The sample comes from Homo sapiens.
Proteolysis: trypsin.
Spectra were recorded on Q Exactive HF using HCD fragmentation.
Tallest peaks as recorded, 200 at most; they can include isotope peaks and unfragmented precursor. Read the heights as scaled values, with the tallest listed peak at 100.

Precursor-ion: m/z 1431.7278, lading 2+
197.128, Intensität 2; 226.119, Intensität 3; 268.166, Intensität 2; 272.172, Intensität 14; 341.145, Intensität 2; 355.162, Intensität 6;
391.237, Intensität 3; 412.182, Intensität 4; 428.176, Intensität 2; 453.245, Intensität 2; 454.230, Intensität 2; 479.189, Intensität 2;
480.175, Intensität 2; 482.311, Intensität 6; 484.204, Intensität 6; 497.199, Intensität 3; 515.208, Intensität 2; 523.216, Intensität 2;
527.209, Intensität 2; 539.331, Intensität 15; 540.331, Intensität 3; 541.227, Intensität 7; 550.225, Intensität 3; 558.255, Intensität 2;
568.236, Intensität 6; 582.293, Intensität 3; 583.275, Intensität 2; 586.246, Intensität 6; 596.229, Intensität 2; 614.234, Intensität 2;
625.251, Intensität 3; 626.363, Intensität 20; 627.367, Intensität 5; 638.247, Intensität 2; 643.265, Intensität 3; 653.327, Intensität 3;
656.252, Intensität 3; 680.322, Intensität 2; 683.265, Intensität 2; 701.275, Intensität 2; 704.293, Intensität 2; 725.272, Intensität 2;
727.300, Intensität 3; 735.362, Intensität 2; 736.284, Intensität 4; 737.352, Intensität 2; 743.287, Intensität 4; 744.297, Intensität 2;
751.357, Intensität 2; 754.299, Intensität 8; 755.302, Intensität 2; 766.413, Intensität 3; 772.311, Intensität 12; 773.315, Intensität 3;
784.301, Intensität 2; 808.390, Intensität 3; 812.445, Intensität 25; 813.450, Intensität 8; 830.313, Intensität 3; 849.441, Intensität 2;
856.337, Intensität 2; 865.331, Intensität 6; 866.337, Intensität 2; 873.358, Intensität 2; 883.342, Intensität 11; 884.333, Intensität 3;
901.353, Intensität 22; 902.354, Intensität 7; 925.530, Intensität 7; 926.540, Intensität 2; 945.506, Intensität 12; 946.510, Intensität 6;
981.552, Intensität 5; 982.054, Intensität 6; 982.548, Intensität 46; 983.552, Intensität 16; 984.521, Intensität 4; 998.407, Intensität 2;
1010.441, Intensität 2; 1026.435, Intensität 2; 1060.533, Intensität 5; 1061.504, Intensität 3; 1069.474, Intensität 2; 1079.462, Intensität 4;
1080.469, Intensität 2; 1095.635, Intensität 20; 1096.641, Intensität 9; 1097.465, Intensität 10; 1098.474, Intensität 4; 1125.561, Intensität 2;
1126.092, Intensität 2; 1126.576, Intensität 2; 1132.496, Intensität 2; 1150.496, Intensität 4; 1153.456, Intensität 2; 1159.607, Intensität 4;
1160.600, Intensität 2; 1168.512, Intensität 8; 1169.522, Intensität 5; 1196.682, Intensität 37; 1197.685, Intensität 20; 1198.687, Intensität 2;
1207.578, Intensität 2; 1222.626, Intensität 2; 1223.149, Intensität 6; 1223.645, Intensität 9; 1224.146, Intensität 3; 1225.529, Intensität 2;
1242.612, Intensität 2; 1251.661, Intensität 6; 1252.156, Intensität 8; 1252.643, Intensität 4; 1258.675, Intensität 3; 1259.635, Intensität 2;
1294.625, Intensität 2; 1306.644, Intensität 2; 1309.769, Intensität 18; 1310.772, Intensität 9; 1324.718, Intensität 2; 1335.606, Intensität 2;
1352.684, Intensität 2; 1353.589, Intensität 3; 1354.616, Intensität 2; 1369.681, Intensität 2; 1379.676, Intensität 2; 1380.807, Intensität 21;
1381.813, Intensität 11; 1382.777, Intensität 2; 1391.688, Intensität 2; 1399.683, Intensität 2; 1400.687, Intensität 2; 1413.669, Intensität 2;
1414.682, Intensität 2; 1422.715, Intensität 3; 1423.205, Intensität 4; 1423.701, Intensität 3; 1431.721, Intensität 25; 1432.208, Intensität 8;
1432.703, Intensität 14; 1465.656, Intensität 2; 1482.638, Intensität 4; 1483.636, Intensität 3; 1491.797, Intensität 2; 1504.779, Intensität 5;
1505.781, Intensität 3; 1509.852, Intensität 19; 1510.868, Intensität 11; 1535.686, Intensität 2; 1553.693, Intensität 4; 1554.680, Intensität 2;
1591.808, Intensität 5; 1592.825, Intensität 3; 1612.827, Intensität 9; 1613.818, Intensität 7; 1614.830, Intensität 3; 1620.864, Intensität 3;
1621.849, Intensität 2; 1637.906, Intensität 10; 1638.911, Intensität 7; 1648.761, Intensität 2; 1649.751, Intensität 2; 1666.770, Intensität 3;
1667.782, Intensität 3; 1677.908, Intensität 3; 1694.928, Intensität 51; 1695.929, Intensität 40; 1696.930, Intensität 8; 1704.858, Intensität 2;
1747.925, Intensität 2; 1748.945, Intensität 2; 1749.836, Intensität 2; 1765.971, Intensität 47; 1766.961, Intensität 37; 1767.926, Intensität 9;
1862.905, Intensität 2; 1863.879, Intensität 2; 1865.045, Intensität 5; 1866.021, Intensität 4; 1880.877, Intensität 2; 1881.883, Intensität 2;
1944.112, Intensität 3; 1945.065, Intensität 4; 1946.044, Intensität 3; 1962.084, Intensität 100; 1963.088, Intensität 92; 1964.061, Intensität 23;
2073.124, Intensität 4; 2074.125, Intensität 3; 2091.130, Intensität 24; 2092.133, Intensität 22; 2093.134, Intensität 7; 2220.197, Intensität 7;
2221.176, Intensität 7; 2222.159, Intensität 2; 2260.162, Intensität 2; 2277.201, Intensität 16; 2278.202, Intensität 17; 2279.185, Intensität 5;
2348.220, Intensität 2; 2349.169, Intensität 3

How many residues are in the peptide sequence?
Its length is 29 residues.

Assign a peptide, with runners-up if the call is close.
ASSDGPAGEEPVAGQEALTLGLWSGPLPR (confidence 99%)

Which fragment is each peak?
197.128 (internal PV), 226.119 (internal GPA), 268.166 (internal PVA), 272.172 (y2), 341.145 (internal DGPA), 355.162 (internal PAGE), 453.245 (internal PVAGQ), 482.311 (y4), 484.204 (internal PAGEE), 497.199 (b6-H2O), 515.208 (b6), 539.331 (y5), 540.331 (y5 13C), 558.255 (a7), 568.236 (b7-H2O), 582.293 (internal PVAGQE), 586.246 (b7), 625.251 (b8-H2O), 626.363 (y6), 627.367 (y6 13C), 643.265 (b8), 754.299 (b9-H2O), 755.302 (b9-H2O 13C), 772.311 (b9), 773.315 (b9 13C), 812.445 (y7), 813.450 (y7 13C), 873.358 (a10), 883.342 (b10-H2O), 901.353 (b10), 902.354 (b10 13C), 925.530 (y8), 926.540 (y8 13C), 981.552 (y19 2+), 982.054 (y19 2+ 13C), 982.548 (y9), 983.552 (y9 13C), 998.407 (b11), 1079.462 (b12-H2O), 1080.469 (b12-H2O 13C), 1095.635 (y10), 1096.641 (y10 13C), 1097.465 (b12), 1098.474 (b12 13C), 1150.496 (b13-H2O), 1168.512 (b13), 1169.522 (b13 13C), 1196.682 (y11), 1197.685 (y11 13C), 1198.687 (y11 13C2), 1223.149 (y24 2+), 1223.645 (y24 2+ 13C), 1224.146 (y24 2+ 13C2), 1225.529 (b14), 1251.661 (y25 2+), 1252.156 (y25 2+ 13C), 1309.769 (y12), 1310.772 (y12 13C), 1335.606 (b15-H2O), 1352.684 (y27 2+), 1353.589 (b15), 1380.807 (y13), 1381.813 (y13 13C), 1422.715 (parent-H2O 2+), 1423.205 (parent-H2O 2+ 13C), 1423.701 (parent-H2O 2+ 13C2), 1431.721 (parent 2+), 1482.638 (b16), 1483.636 (b16 13C), 1509.852 (y14), 1510.868 (y14 13C), 1535.686 (b17-H2O), 1553.693 (b17), 1620.864 (y15-NH3), 1637.906 (y15), 1638.911 (y15 13C), 1648.761 (b18-H2O), 1649.751 (b18-H2O 13C), 1666.770 (b18), 1667.782 (b18 13C), 1677.908 (y16-NH3), 1694.928 (y16), 1695.929 (y16 13C), 1696.930 (y16 13C2), 1747.925 (y17-H2O), 1748.945 (y17-NH3), 1765.971 (y17), 1766.961 (y17 13C), 1862.905 (b20-H2O), 1863.879 (b20-NH3), 1865.045 (y18), 1880.877 (b20), 1881.883 (b20 13C), 1945.065 (y19-NH3), 1962.084 (y19), 1963.088 (y19 13C), 2073.124 (y20-H2O), 2074.125 (y20-H2O 13C), 2091.130 (y20), 2092.133 (y20 13C), 2093.134 (y20 13C2), 2220.197 (y21), 2260.162 (y22-NH3), 2277.201 (y22), 2278.202 (y22 13C), 2348.220 (y23)

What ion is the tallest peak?
The peak at m/z 1962.084 is the ion y19, which here means the last 19 residues (PVAGQEALTLGLWSGPLPR), charge 1+.

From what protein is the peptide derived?
Ribonucleases P/MRP protein subunit POP1 (POP1, Q99575), residues 926 to 954.

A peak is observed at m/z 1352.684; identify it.
The ion at m/z 1352.684 is y27 2+, corresponding to the last 27 residues (SDGPAGEEPVAGQEALTLGLWSGPLPR), charge 2+.